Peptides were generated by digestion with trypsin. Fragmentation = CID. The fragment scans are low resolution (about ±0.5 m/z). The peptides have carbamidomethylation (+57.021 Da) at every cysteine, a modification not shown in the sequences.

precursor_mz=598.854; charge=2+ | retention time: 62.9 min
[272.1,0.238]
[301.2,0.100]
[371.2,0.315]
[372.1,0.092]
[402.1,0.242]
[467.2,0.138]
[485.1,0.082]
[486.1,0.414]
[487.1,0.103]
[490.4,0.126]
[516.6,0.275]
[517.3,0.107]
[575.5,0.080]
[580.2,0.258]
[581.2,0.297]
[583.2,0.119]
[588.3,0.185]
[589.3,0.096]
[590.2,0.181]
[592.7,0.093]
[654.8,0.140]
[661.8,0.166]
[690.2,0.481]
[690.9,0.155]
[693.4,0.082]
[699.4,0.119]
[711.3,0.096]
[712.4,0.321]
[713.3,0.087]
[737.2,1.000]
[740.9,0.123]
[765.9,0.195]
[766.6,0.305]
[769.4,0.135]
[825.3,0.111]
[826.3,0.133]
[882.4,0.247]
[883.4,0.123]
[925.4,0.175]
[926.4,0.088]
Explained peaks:
272.1	y2+
371.2	y3+
486.1	y4+
712.4	y6+
825.3	y7+
882.4	y8+
485.1	b6+
711.3	b8+
826.3	b9+
925.4	b10+
467.2	b6-H2O+
580.2	b7-H2O+
693.4	b8-H2O+
487.1	y4+ 13C
713.3	y6+ 13C
883.4	y8+ 13C
926.4	b10+ 13C
Proposed peptides:
  GSGIGLILDVPR [secure, 99%]
PTMs: none
Calculated mass: 1195.6925 Da
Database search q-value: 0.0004
Observed mass: 1195.693 Da